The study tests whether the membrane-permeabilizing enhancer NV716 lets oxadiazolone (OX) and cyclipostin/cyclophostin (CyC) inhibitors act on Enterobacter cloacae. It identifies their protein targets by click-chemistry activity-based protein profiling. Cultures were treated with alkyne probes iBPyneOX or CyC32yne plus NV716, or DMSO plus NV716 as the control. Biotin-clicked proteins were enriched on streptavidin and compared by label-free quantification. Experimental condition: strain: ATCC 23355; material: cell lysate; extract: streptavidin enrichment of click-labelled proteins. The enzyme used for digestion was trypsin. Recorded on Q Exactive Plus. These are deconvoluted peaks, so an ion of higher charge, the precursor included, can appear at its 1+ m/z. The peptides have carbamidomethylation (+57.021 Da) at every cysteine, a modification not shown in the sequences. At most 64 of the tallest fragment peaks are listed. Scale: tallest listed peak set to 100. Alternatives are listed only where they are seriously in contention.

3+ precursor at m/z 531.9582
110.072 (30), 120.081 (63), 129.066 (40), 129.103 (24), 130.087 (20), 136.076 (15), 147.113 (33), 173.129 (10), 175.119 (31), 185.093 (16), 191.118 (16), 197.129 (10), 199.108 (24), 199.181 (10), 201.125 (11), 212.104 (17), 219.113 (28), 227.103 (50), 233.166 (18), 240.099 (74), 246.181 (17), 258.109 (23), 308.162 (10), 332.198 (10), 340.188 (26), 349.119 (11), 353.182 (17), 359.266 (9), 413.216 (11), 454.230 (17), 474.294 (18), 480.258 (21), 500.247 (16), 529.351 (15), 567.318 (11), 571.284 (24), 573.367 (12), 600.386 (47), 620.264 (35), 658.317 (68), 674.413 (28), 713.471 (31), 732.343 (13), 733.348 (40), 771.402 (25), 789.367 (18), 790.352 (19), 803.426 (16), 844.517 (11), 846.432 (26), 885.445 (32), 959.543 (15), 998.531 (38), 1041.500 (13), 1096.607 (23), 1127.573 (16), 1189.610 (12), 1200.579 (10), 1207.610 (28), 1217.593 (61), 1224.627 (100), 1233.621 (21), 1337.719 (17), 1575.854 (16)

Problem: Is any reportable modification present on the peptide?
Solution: No.

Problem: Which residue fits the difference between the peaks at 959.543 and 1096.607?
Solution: The gap is 137.064, which matches histidine (H), residue mass 137.059.

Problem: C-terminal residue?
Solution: K, lysine.

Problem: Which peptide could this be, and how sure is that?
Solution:
1. QQLQHDGLTVDIVK, probability 99%

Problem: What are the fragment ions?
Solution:
- 147.113: y1
- 246.181: y2
- 359.266: y3
- 474.294: y4
- 573.367: y5
- 674.413: y6
- 844.517: y8
- 959.543: y9
- 1096.607: y10
- 129.103: y1-H2O
- 130.087: y1-NH3
- 240.099: b2-NH3
- 353.182: b3-NH3
- 480.258: b4-H2O
- 732.343: b6-H2O
- 789.367: b7-H2O
- 790.352: b7-NH3
- 1217.593: b11-H2O
- 110.072: imm. H

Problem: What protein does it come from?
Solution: DeoR/GlpR transcriptional regulator (HWQ14_15185, A0A7H8UH99), residues 234 to 247.

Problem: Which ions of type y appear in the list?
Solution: y1, y2, y3, y4, y5, y6, y8, y9 and y10.

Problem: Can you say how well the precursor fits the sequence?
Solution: Since the calculated m/z is 531.9580, the error works out to +0.3 ppm.